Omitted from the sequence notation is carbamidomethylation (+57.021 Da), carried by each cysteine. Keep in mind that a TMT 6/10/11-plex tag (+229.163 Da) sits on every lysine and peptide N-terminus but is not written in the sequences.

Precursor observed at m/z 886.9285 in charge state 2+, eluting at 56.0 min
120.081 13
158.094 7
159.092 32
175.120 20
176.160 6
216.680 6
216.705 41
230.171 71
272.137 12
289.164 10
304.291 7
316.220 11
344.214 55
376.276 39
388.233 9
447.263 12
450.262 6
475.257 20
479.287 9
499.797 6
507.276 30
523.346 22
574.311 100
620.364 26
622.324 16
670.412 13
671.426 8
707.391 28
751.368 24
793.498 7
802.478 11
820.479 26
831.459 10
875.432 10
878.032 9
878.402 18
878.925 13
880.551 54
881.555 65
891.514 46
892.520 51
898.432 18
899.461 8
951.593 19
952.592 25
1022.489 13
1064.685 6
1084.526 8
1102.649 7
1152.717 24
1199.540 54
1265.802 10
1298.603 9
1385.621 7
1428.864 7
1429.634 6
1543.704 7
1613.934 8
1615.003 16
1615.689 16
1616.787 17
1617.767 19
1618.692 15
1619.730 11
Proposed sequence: NMFEFWDWVGGR
Conf.: very high
Close rivals: none in contention
PTMs: only the fixed ones
Matched intensity: 42%
Protein match: Glucose-6-phosphate isomerase (Gpi, Q6P6V0)
Measured neutral mass: 1771.842 Da
Identified fragments:
120.081: imm(F)
158.094: y1-NH3
159.092: imm(W)
175.120: y1
230.171: tag ion
272.137: y3-NH3
289.164: y3
316.220: a1
344.214: b1
388.233: y4
447.263: a2
475.257: b2
574.311: y5
622.324: b3
751.368: b4
875.432: y7
878.402: p-NH3++
898.432: b5
1022.489: y8
1084.526: b6
1199.540: b7
1298.603: y10
1385.621: b8
1429.634: y11
Probably mixed in: NYLSLAPLFFK (2+, m/z 886.03): y1 376.276, b2 507.276, y2 523.346, b3 620.364, y3 670.412, b4 707.391, b5 820.479, y5 880.551, b6 891.514, y6 951.593

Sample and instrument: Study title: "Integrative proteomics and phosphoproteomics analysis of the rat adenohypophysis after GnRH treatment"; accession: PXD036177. The origin of the sample is Rattus norvegicus. Experimental condition: material: adenohypophysis; multiplexed conditions: negative control and GnRH (gonadorelin) treated. The protease used was trypsin. Fragment spectra were generated by HCD and measured on Q Exactive HF.